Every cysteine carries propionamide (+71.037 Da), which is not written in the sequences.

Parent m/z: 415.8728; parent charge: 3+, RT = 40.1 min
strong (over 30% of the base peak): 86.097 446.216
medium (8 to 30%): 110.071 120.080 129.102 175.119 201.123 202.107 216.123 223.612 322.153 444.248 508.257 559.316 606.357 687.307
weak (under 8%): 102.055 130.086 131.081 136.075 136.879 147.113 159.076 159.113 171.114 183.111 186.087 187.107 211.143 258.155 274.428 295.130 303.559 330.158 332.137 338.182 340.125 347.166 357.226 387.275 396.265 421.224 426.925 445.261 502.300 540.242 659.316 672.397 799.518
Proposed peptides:
1) SIHSDFLPCR	0.99
Monoisotopic mass: 1244.5972 Da; Precursor error: -0.5 ppm; Backbone bonds with an ion: 6 of 9; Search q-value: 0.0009; From protein: Glycine N-acyltransferase-like protein (GLYATL3, E1BI09); Protein positions: 261-270; Order not fixed by the main ion series: S1-I2, S4-D5, P8-C9
Peak identities: [(86.097, "imm(L/I)"), (446.216, "y3"), (175.119, "y1"), (120.080, "imm(F)"), (110.071, "imm(H)"), (687.307, "b6"), (201.123, "b2"), (223.612, "y3(2+)"), (540.242, "b5"), (340.125, "HSD internal"), (338.182, "b3"), (659.316, "a6"), (332.137, "y2-NH3"), (211.143, "LP internal"), (183.111, "b2-H2O")]

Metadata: Biological source: Bos taurus. Sample details: strain: German Holstein; material: kidney cortex and medulla; medium: total mixed ration, 15% crude protein. Proteins were proteolysed with trypsin. Instrument = Q Exactive HF.